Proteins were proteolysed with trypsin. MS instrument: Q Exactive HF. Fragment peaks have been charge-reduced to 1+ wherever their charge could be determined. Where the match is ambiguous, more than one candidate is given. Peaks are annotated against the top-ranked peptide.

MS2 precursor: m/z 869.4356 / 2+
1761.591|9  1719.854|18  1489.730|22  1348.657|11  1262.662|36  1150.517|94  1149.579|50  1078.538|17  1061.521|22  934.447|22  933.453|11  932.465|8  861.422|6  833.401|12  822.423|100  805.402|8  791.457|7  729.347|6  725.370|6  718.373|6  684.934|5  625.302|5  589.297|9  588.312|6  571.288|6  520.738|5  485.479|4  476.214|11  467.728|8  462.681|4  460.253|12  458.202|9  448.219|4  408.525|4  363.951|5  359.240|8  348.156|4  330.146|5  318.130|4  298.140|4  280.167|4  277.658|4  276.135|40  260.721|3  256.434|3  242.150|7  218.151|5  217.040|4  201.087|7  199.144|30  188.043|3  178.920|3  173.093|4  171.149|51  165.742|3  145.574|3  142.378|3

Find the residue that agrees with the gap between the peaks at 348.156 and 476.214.
The residue mass of glutamine (Q) is 128.059, which matches the gap of 128.058.

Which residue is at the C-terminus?
Lysine, written K.

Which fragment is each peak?
218.151 y2 +AK, 460.253 y4 +NQ, 588.312 y5 +Q, 725.370 y6 +H, 822.423 y7 +P, 1078.538 y9 +QQ, 1149.579 y10 +A, 1262.662 y11 +L, 201.087 b2 +EA, 348.156 b3 +F, 476.214 b4 +Q, 589.297 b5 +L, 805.402 y7-NH3, 933.453 y8-NH3, 1061.521 y9-NH3, 330.146 b3-H2O, 458.202 b4-H2O, 571.288 b5-H2O, 173.093 a2, 448.219 a4, 242.150 internal QL, 276.135 internal FQ

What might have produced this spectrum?
EAFQLAQQPHQNQAK
Conf.: confident

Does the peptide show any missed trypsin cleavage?
Missed cleavages: none.

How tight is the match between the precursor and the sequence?
Error in ppm: -1.6 (calculated m/z 869.4370).